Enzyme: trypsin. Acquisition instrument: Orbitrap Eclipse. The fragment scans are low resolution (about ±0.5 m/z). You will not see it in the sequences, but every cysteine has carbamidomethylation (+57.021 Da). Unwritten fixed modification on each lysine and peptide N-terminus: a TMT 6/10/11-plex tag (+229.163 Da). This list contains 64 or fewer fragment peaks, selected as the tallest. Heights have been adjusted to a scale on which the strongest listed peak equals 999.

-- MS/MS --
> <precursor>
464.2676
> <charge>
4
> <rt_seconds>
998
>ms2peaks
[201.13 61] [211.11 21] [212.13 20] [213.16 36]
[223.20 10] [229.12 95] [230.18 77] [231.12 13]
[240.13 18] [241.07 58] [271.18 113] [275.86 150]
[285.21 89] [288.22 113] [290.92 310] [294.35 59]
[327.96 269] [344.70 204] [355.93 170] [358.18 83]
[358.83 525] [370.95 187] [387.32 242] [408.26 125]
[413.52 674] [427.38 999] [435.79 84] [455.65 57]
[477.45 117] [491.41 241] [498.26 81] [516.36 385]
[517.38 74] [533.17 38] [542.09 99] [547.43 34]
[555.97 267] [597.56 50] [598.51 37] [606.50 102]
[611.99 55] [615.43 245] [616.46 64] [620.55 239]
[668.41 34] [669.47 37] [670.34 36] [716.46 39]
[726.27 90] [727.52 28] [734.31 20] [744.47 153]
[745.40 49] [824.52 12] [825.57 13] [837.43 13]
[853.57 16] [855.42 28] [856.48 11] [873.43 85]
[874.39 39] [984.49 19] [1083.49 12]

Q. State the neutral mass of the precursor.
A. Multiplying (m/z − 1.00728) by 4 gives a neutral mass of 1853.041 Da.

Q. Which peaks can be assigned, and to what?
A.
427.38 → b3^2
358.83 → b2^2
516.36 → y4
555.97 → b5^2
615.43 → y5
387.32 → y3
491.41 → b4^2
620.55 → b6^2
370.95 → b5^3
744.47 → y6
271.18 → y2-NH3
288.22 → y2
873.43 → y7
498.26 → y4-H2O
517.38 → y4+i
616.46 → y5+i
294.35 → b1^2
745.40 → y6+i
874.39 → y7+i
716.46 → b2
853.57 → b3

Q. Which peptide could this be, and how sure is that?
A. KEHQEEVEVLR, 99%

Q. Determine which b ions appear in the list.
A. b1, b2, b3, b4, b5 and b6.

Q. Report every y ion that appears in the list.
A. y2, y3, y4, y5, y6 and y7.